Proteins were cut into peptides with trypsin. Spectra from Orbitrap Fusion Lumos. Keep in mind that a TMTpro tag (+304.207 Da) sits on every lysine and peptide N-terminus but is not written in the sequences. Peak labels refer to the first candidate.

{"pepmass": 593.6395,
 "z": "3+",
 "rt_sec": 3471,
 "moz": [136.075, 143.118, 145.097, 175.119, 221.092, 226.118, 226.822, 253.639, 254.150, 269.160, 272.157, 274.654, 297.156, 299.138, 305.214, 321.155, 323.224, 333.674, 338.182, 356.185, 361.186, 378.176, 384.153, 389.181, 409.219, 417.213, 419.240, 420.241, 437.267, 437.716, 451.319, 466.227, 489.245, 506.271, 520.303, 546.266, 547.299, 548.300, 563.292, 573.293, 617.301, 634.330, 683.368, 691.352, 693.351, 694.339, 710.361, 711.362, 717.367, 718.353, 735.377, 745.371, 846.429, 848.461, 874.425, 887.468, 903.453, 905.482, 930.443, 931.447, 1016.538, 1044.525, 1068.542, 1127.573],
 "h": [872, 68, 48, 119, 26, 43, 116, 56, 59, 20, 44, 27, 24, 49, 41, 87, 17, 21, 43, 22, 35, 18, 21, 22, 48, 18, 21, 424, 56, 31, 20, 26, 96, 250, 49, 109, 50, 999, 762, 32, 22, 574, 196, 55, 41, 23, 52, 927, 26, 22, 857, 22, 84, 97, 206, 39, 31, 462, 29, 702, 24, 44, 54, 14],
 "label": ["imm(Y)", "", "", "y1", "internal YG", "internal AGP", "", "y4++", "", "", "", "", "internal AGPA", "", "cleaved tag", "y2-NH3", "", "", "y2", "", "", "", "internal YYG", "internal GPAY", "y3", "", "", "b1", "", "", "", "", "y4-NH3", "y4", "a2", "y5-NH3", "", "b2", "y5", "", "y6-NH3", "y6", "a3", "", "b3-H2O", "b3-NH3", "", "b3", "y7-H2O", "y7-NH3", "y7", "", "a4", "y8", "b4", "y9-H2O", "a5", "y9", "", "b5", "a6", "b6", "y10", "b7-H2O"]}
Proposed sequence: N(+0.98)QYYGITAGPAYR - 98%
Mods: deamidation on N1; Chemical formula: C75[13C]7H120N18[15N]2O24; Intensity explained: 90%; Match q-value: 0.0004; Residues whose order the peaks leave open: none